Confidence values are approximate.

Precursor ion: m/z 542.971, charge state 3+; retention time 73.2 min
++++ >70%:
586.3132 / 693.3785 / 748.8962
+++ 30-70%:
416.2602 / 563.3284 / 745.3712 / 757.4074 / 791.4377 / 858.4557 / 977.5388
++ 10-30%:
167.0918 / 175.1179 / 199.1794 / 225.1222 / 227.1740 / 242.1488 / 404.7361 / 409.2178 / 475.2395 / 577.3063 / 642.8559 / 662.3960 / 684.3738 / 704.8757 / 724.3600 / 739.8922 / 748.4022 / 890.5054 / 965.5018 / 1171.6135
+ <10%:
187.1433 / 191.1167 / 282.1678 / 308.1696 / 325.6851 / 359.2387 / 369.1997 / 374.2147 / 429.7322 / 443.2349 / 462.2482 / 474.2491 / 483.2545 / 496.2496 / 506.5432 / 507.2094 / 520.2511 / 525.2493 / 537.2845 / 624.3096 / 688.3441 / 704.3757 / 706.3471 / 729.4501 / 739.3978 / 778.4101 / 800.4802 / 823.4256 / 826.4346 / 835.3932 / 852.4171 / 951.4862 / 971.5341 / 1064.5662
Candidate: IQTIH[+57.0215]SVEVFGAIR
Assignment confidence: strong, 90%
PTMs: carbamidomethylation on H5
Chemical formula: C73H119N21O21
Calculated monoisotopic mass: 1625.8889 Da
Share of listed intensity explained: 70%
Bond coverage: 12 of 13
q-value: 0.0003
Observed mass: 1625.891 Da
Order not fixed by the main ion series: A12-I13
Peak assignments: {"y12^2": 693.3785, "y13-NH3^2": 748.8962, "y10^2": 586.3132, "y5": 563.3284, "y13^2": 757.4074, "y4": 416.2602, "y9": 977.5388, "y7": 791.4377, "y6": 662.3960, "b2": 242.1488, "y13-H2O^2": 748.4022, "y1": 175.1179, "y8": 890.5054, "b8": 965.5018, "y10-H2O^2": 577.3063, "y11^2": 642.8559, "b2-NH3": 225.1222, "TIH[+57.0215] internal": 409.2178, "y12-H2O^2": 684.3738, "y10": 1171.6135, "TIH[+57.0215]S internal": 496.2496, "b9": 1064.5662, "y5^2": 282.1678, "b8^2": 483.2545, "y3": 359.2387, "b5^2": 325.6851, "b8-H2O^2": 474.2491, "IH[+57.0215] internal": 308.1696, "b6^2": 369.1997}

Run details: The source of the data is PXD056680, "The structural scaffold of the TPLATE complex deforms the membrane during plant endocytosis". Sample: Arabidopsis thaliana. Protein cleavage by trypsin.